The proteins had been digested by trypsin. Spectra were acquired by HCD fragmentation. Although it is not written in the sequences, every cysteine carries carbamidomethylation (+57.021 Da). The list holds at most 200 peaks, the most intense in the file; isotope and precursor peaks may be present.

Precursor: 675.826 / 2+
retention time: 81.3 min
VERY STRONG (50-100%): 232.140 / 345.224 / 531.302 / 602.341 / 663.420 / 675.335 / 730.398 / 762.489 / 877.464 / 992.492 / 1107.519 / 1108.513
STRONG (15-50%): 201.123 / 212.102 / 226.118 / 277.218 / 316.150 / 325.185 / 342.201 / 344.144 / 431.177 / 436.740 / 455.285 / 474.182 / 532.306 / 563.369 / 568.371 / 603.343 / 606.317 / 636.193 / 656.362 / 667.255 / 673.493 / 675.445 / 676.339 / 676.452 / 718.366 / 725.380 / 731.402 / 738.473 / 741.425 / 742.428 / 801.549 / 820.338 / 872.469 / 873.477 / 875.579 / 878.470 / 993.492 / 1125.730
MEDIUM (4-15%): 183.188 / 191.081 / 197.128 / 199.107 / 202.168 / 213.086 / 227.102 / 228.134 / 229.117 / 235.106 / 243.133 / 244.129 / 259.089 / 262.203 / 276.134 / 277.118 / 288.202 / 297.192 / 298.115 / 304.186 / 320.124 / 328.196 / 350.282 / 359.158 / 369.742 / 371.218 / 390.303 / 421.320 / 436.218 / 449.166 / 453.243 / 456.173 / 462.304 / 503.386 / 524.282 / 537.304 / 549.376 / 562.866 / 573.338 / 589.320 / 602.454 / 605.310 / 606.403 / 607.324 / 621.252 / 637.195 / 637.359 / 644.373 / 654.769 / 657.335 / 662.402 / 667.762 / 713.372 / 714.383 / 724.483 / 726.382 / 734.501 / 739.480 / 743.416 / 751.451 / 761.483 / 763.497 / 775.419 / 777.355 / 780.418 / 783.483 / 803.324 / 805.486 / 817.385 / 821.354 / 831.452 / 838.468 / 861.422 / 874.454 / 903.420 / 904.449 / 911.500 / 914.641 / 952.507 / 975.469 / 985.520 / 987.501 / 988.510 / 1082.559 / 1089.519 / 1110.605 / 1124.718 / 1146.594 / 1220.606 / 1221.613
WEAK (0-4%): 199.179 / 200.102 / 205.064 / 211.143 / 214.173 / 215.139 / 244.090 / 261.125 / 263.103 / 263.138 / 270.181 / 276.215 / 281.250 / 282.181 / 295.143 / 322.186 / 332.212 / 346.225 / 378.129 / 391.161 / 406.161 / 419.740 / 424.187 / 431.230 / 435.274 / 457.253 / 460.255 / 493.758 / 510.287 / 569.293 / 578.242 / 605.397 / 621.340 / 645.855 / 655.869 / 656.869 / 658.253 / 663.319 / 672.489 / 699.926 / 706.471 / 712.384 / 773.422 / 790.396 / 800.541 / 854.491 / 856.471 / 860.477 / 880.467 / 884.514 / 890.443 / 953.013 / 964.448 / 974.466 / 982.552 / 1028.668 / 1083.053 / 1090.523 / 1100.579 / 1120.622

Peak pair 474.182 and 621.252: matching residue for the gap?
Difference 147.070, in line with phenylalanine (F) (residue mass 147.068).

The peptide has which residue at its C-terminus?
That is arginine (R).

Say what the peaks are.
232.14 y2; 345.22 y3; 531.30 y4; 602.34 y5; 730.40 y6; 877.46 y7; 992.49 y8; 1107.52 y9; 1220.61 y10; 244.13 b2; 359.16 b3; 474.18 b4; 621.25 b5; 820.34 b7; 328.20 y3-NH3; 713.37 y6-NH3; 975.47 y8-NH3; 226.12 b2-H2O; 456.17 b4-H2O; 803.32 b7-NH3; 344.14 internal-LDD; 378.13 internal-DDF; 391.16 internal-DFQ; 346.23 y3 iso1; 532.31 y4 iso1; 603.34 y5 iso1; 731.40 y6 iso1; 878.47 y7 iso1; 993.49 y8 iso1; 1108.51 y9 iso1; 1221.61 y10 iso1

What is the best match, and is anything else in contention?
[Carbamyl]-SLDDFQAWLGR [99%]

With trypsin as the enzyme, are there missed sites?
None present.

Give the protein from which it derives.
Spectrin beta chain, non-erythrocytic 2 (SPTBN2, O15020), residues 1073 to 1083.